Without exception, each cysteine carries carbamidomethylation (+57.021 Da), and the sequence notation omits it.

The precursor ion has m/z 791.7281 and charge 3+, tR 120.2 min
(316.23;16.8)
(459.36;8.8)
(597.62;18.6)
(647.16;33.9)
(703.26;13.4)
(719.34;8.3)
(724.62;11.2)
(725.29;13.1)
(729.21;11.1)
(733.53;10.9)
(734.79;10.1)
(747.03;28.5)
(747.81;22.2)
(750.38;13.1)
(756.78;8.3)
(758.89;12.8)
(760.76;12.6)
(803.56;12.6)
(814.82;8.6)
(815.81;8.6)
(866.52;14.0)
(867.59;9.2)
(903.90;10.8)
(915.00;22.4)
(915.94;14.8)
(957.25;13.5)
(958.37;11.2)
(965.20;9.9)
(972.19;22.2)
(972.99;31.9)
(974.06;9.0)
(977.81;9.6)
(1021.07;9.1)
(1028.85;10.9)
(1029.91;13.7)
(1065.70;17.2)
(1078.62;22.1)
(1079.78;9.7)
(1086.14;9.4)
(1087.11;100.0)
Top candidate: SLDLDSIIAEVKAQYEDIAQK with an aluminium ion in place of three protons (+23.958 Da) (unlocalised)
Confidence in the match: 0.90
Source protein: Keratin, type II cytoskeletal 1 (KRT1, P04264)
Organism: Homo sapiens
Explained peaks: b3 316.23, y4 459.36, y10²⁺ 597.62, y11²⁺ 647.16, y19³⁺ 725.29, y13²⁺ 747.03, b7-H2O 750.38, y14²⁺ 803.56, y7 866.52, y7 M+1 867.59, y16²⁺ 903.90, y17²⁺ 972.99, y18²⁺ 1029.91, y9 1065.70, y19²⁺ 1087.11

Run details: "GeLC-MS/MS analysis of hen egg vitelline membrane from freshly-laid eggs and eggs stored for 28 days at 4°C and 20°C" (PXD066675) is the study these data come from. Sample origin: Gallus gallus. The sample: strain: Lohmann Tradition laying hens; material: egg vitelline membrane; time: 28 days storage; treatment: storage at 20 °C. Peptides were produced with trypsin as the protease. These spectra were measured on LTQ Orbitrap Velos. MS2 resolution: low (0.5 m/z tolerance).